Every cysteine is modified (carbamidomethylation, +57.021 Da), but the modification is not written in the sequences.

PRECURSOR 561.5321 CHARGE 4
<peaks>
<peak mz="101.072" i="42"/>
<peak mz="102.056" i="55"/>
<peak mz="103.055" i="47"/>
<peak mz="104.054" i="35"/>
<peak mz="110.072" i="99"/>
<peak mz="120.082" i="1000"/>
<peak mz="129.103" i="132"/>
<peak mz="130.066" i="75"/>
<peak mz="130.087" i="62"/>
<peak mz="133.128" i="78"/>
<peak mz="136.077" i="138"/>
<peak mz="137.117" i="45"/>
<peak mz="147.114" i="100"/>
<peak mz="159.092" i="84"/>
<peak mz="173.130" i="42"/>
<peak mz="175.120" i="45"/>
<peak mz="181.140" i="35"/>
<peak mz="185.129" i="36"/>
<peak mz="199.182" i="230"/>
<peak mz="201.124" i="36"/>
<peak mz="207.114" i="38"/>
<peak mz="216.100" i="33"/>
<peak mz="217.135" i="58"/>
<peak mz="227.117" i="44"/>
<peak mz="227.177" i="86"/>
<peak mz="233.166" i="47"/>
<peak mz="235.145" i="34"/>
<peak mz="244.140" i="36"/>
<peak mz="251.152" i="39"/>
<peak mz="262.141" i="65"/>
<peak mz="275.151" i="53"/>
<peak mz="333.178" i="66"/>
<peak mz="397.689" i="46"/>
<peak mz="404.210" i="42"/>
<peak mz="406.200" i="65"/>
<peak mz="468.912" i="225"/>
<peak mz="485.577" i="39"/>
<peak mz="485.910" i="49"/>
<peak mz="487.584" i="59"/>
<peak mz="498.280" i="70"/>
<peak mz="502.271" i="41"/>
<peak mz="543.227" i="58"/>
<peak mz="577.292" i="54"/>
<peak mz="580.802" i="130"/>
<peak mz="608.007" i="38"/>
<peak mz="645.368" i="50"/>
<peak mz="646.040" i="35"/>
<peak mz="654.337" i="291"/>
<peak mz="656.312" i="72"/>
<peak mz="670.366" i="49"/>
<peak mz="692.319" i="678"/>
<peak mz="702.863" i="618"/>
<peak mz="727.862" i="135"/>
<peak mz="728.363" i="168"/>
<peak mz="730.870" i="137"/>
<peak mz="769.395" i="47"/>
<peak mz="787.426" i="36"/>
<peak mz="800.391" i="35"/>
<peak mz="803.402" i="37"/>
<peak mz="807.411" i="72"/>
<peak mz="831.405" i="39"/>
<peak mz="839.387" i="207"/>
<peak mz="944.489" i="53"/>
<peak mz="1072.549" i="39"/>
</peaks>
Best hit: SRWFDFPFTREEALQADK (prob. 0.99)
PTMs: none; Monoisotopic mass: 2242.0807 Da; Measured neutral mass: 2242.099 Da; Stretches of unproven order: S1-R2, W3-F4, T9-Q15
Fragment ions: 120.082 F immonium; 692.319 b5; 702.863 y12^2+; 654.337 y11^2+; 468.912 y12^3+; 839.387 b6; 129.103 y1-H2O; 580.802 y10^2+; 147.114 y1; 159.092 W immonium; 333.178 y3; 262.141 y2; 130.087 y1-NH3; 102.056 E immonium; 577.292 b4; 227.117 b2-NH3; 101.072 Q immonium; 185.129 AL internal; 244.140 b2

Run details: The sample material stems from Homo sapiens. Sample details: extract: whole proteome; method: triplex SILAC (light/medium/heavy), basic reversed-phase fractionation, Q Exactive; silac mix: light DMSO, medium lenalidomide 1 uM, heavy lenalidomide 10 uM; fraction: 22. The digesting enzyme was trypsin. MS/MS fragmentation: HCD.